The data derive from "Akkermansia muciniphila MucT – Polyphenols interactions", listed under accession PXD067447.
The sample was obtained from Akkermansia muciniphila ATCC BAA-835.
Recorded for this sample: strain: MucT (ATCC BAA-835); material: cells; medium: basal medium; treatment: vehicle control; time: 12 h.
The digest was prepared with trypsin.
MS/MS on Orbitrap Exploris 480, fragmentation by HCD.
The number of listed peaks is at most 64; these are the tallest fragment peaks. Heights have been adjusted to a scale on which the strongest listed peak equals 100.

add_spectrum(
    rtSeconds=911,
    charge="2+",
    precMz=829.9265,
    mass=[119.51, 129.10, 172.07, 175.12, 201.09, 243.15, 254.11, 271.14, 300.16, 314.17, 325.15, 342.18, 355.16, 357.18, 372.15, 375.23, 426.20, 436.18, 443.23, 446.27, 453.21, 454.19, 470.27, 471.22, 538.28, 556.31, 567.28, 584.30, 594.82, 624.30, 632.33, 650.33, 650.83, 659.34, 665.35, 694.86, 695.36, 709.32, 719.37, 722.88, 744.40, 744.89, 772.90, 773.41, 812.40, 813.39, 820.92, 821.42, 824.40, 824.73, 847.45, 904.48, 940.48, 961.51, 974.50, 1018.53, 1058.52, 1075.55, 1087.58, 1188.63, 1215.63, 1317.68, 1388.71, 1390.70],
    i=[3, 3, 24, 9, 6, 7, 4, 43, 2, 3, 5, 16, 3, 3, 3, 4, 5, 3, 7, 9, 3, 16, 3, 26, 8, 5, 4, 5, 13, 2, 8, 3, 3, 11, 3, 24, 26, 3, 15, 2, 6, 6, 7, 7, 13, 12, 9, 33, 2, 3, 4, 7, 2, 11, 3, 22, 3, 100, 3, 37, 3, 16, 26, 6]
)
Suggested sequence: NGVAEIGGGGKSGEASLR
Probability correct: 99%
Formula: C67H115N23O26 | Theoretical neutral mass: 1657.8384 Da | Precursor error: +0.1 ppm | Bonds covered: 14 of 17 | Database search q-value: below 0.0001 | Protein's organism: Akkermansia muciniphila
Peak identities:
172.07,b2
175.12,y1
201.09,internal AE
243.15,a3
254.11,b3-NH3
271.14,b3
300.16,internal VAE
314.17,internal AEI
325.15,b4-NH3
342.18,b4
357.18,internal GVAE
375.23,y3
443.23,a5
446.27,y4
453.21,b5-H2O
454.19,b5-NH3
471.22,b5
538.28,y12++
556.31,a6
567.28,b6-NH3
584.30,b6
594.82,y13++
624.30,b7-NH3
632.33,y6
650.33,y14-H2O++
650.83,y14-NH3++
659.34,y14++
694.86,y15++
695.36,y15++ isotope
719.37,y7
744.40,y16++
744.89,y16++ isotope
772.90,y17++
773.41,y17++ isotope
820.92,p-H2O++
821.42,p-NH3++
904.48,y9
940.48,b11
961.51,y10
1018.53,y11
1058.52,y12-NH3
1075.55,y12
1188.63,y13
1317.68,y14
1388.71,y15